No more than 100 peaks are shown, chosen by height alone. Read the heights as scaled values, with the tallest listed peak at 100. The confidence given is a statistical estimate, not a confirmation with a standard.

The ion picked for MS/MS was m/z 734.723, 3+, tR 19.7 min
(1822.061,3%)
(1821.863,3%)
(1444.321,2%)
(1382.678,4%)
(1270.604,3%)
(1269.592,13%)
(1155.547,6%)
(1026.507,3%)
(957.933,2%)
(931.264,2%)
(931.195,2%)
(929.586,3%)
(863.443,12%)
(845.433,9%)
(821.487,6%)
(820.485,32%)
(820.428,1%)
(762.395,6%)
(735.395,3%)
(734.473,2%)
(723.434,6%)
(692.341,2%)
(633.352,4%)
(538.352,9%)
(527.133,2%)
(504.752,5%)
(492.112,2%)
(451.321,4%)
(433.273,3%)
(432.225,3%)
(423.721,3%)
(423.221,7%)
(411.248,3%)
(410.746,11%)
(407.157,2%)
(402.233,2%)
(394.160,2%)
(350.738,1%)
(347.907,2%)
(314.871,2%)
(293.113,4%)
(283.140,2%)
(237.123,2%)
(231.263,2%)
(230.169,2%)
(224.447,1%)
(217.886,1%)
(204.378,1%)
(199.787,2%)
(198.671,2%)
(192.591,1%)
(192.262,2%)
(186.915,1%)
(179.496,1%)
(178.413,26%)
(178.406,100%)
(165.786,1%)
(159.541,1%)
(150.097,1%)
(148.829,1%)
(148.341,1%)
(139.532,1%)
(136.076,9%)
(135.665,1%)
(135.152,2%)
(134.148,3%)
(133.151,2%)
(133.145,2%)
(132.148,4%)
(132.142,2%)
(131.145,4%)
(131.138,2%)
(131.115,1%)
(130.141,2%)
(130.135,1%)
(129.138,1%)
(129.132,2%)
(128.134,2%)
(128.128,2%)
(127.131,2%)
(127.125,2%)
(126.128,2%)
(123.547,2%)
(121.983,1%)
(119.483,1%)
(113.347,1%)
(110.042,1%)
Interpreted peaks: 451.321 y(1) +K[TMTpro], 538.352 y(2) +S, 723.434 y(4) +GQ, 820.485 y(5) +P, 410.746 y(5)++, 433.273 b(1) +[TMTpro]-Q, 633.352 b(3) +AE, 762.395 b(4) +E, 863.443 b(5) +T, 1026.507 b(6) +Y, 1155.547 b(7) +E, 1269.592 b(8) +N, 1382.678 b(9) +I, 402.233 y(5)-NH3++, 845.433 b(5)-H2O, 283.140 int. PGQ, 394.160 int. ETY, 407.157 int. YEN, 136.076 Y immonium, 126.128 reporter, 127.125 reporter, 127.131 reporter, 128.128 reporter, 128.134 reporter, 129.132 reporter, 129.138 reporter, 130.135 reporter, 130.141 reporter, 131.138 reporter, 131.145 reporter, 132.142 reporter, 132.148 reporter, 133.145 reporter, 133.151 reporter, 134.148 reporter, 135.152 reporter, 411.248 y(5)++ iso1, 821.487 y(5) iso1, 1270.604 b(8) iso1
Assignment: [TMTpro]-QAEETYENIPGQSK[TMTpro] - confident
Mods: a TMTpro tag on the N-terminus and a TMTpro tag on K14
Molecular formula: C83[13C]14H154N20[15N]4O33
Calculated mass: 2201.1461 Da
Intensity explained: 47%
Bond coverage: 11 of 13
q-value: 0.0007
Protein: Importin-5 (IPO5, O00410)
Organism: Homo sapiens
Precursor neutral mass: 2201.147 Da

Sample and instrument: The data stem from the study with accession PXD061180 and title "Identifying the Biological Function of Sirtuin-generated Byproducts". Sample from Homo sapiens. Experimental condition: strain: HCT116; material: cell lysate; extract: soluble fraction after 48-58 °C heat gradient; multiplexed treatments: water control, O-acetyl-ADP-ribose, ADP-ribose, nicotinamide, NAD, AMP (1 mM each). The peptides result from digestion with trypsin. Data were collected with HCD fragmentation on Orbitrap Fusion Lumos.